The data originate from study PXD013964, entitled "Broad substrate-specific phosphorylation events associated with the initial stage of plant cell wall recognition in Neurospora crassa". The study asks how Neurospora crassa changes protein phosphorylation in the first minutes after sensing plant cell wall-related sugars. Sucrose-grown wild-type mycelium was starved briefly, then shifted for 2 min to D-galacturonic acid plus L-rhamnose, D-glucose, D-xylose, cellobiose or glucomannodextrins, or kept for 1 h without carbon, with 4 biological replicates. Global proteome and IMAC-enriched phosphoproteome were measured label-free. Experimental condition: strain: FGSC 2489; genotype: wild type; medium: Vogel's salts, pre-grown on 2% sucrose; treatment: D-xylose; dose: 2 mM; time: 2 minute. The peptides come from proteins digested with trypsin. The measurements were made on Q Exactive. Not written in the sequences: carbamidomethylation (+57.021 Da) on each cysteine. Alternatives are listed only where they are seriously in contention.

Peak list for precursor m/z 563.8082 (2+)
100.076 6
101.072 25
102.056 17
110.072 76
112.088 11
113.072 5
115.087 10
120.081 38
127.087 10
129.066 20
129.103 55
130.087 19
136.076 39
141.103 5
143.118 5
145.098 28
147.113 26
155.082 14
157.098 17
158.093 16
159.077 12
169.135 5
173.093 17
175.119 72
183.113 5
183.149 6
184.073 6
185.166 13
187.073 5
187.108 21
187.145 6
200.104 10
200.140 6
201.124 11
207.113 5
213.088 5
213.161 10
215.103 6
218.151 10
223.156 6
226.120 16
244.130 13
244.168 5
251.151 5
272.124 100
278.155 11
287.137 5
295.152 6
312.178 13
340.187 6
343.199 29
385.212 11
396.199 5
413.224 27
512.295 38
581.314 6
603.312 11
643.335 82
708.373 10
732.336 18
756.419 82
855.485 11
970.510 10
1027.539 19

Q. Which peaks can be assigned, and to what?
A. Imm-H (110.072) | Imm-R-NH3 (112.088) | a2 (129.103) | b2 (157.098) | y1-NH3 (158.093) | y1 (175.119) | int. VT-H2O (183.113) | int. VL-CO (185.166) | int. DV-CO (187.108) | int. VT (201.124) | int. VL (213.161) | int. DV (215.103) | a3 (244.130) | b3 (272.124) | y2-NH3 (295.152) | y2 (312.178) | y3-NH3 (396.199) | y3 (413.224) | y4 (512.295) | y5 (643.335) | y6 (756.419) | y7 (855.485) | y8 (970.510) | y9 (1027.539)

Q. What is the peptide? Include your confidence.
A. VGDVLMVTHR
ID confidence: 0.99

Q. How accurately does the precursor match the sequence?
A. Computed m/z 563.8055, giving +4.8 ppm error.

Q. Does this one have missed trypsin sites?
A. No site was missed.

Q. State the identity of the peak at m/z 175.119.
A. m/z 175.119, ion y1, the last residue (R), charge 1+.